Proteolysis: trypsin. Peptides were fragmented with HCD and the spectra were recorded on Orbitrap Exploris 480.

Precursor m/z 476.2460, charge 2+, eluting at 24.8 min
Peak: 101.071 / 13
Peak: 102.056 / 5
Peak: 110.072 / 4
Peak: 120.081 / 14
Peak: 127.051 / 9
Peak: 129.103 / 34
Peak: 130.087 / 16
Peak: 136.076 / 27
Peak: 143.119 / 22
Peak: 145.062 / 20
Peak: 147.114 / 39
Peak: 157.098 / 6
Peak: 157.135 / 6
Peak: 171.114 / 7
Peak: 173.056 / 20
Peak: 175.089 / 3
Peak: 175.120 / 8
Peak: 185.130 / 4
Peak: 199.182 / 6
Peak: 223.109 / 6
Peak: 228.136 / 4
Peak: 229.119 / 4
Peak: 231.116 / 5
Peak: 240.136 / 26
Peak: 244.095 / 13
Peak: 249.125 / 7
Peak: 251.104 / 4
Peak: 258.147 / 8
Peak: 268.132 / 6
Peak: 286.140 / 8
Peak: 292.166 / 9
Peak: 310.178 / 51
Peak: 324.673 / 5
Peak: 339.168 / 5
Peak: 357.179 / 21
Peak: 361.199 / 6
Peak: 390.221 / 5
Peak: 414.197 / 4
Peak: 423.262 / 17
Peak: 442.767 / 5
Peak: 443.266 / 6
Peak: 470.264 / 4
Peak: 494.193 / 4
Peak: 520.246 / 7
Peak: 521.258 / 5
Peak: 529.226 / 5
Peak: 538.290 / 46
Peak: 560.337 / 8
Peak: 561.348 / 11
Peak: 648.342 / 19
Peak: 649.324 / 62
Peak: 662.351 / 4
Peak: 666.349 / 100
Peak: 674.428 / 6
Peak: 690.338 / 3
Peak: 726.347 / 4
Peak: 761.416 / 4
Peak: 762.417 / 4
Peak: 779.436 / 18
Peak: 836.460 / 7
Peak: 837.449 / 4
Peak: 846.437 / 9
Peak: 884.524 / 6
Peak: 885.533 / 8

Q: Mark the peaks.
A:
101.07: imm Q
129.10: y1-H2O
130.09: y1-NH3
136.08: imm Y
143.12: int(GL-CO)
145.06: a2
147.11: y1
171.11: int(GL)
173.06: b2
229.12: int(DI)
244.10: int(QD)
258.15: a3
268.13: b3-H2O
286.14: b3
292.17: y2-H2O
310.18: y2
324.67: y5-H2O^2
357.18: int(LQD)
390.22: y6^2
414.20: b4
423.26: y3
470.26: int(LQDI)
520.25: int(QDIY)
521.26: y4-NH3
529.23: b5
538.29: y4
648.34: y5-H2O
649.32: y5-NH3
666.35: y5
761.42: y6-H2O
779.44: y6
836.46: y7

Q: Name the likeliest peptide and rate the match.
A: DGLQDIYK (confidence 0.99)